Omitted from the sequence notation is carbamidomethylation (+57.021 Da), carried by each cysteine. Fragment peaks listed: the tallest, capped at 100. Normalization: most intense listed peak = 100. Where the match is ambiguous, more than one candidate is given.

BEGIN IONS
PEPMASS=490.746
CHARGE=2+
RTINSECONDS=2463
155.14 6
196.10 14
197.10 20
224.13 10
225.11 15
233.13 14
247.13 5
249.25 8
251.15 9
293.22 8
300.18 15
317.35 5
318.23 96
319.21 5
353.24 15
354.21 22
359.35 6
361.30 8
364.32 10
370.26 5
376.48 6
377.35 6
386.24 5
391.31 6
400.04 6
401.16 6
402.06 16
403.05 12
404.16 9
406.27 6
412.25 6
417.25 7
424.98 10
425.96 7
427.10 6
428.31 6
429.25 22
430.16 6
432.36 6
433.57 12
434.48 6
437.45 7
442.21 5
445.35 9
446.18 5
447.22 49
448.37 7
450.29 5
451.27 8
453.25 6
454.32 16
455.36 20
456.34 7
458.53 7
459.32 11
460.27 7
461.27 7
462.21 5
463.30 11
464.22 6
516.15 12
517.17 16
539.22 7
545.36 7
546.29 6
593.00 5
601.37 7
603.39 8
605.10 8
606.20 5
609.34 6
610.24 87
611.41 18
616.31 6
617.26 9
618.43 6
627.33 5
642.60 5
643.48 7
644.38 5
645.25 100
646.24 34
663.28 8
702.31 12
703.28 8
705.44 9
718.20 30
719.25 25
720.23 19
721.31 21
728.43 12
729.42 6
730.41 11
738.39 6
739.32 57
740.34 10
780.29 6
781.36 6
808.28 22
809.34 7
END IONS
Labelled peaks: 155.14 y1, 224.13 b2-H2O, 225.11 b2-NH3, 300.18 y2-H2O, 318.23 y2, 353.24 b3-H2O, 354.21 b3-NH3, 429.25 y3-H2O, 447.22 y3, 448.37 y3 iso1, 516.15 b4-H2O, 517.17 b4-NH3, 610.24 y4, 611.41 y4 iso1, 645.25 b5-H2O, 646.24 b5-H2O iso1, 663.28 b5, 721.31 y5-H2O, 739.32 y5, 740.34 y5 iso1, 808.28 b6-H2O
Putative peptide: QIEYEYK[Label:13C(6)15N(2)]
Reliability: 0.99
Modifications: a heavy SILAC label on K7 | Calculated monoisotopic mass: 979.4742 Da | Explained intensity: 49% | Taxon: Homo sapiens | Measured neutral mass: 979.477 Da

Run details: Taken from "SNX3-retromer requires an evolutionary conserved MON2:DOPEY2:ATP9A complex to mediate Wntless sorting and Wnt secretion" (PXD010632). The origin of the sample is Homo sapiens. SILAC-labelled (light/medium/heavy) RPE-1 cells lysed in NP40 buffer; GFP nanotrap immunoisolation; pooled beads eluted in LDS buffer; SDS-PAGE separation; LC-MS/MS on LTQ Orbitrap Velos. The proteins underwent trypsin digestion. Mass spectrometer LTQ Orbitrap Velos, fragmentation CID. Fragments were measured at unit resolution, so match them within 0.5 m/z.